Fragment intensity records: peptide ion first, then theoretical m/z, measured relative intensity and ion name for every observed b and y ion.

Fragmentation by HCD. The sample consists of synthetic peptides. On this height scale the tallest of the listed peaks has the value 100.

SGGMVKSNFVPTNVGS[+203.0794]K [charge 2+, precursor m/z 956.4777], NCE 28
147.113 [5%] y1
202.082 [3%] b3
333.123 [51%] b4
432.191 [41%] b5
560.286 [14%] b6
576.301 [27%] y9++
647.318 [19%] b7
709.858 [7%] b14++
761.361 [16%] b8
905.457 [32%] y7
908.429 [23%] b9
1004.526 [4%] y8
1007.498 [100%] b10
1205.598 [3%] b12
1319.641 [9%] b13
1352.669 [8%] y11
1418.710 [15%] b14

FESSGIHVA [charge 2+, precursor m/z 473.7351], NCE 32
189.123 [5%] y2
277.118 [62%] b2
292.164 [2%] y6++
326.182 [62%] y3
364.150 [4%] b3
379.677 [5%] b7++
439.266 [4%] y4
496.288 [13%] y5
583.320 [15%] y6
621.288 [2%] b6
670.352 [100%] y7
758.347 [3%] b7
799.394 [25%] y8

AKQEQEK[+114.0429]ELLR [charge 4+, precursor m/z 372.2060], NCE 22
175.119 [27%] y1
200.139 [16%] b2
201.147 [7%] y3++
229.124 [8%] b4++
288.203 [100%] y2
293.153 [15%] b5++
319.498 [7%] b7+++
328.198 [9%] b3
357.674 [8%] b6++
362.512 [6%] b8+++
386.737 [36%] y5++
401.287 [77%] y3
451.259 [11%] y6++
457.241 [16%] b4
472.260 [28%] y10+++
478.743 [7%] b7++
530.330 [64%] y4
543.265 [7%] b8++
585.299 [9%] b5
714.342 [6%] b6

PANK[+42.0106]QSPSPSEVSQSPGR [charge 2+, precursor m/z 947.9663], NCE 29
169.097 [6%] b2
175.119 [1%] y1
283.140 [13%] b3
329.193 [21%] y3
416.225 [18%] y4
453.246 [25%] b4
522.259 [1%] y10++
544.284 [4%] y5
581.304 [26%] b5
631.316 [18%] y6
668.336 [19%] b6
730.384 [10%] y7
852.421 [7%] b8
859.427 [4%] y8
863.921 [5%] y16++
899.440 [3%] y17++
946.459 [1%] y9
1043.512 [28%] y10
1130.544 [10%] y11
1165.548 [1%] b11
1227.596 [100%] y12
1264.617 [6%] b12
1314.628 [65%] y13
1442.687 [19%] y14
1566.740 [1%] b15
1612.792 [4%] y15
1726.835 [1%] y16

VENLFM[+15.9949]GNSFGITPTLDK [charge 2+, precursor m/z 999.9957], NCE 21
262.140 [16%] y2
343.161 [19%] b3
456.245 [19%] b4
573.324 [97%] y5
603.314 [17%] b5
674.372 [100%] y6
750.349 [11%] b6
772.377 [20%] y14++
828.919 [12%] y15++
844.477 [37%] y8
885.940 [53%] y16++
1078.578 [22%] y10
1155.514 [12%] b10
1192.621 [17%] y11
1249.642 [58%] y12
1325.620 [42%] b12
1396.678 [56%] y13
1426.667 [35%] b13
1543.746 [60%] y14

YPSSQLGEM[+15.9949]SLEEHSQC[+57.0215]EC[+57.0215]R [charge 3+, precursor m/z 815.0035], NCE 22
884.340 [100%] y14++
940.882 [67%] y15++
1091.943 [67%] y18++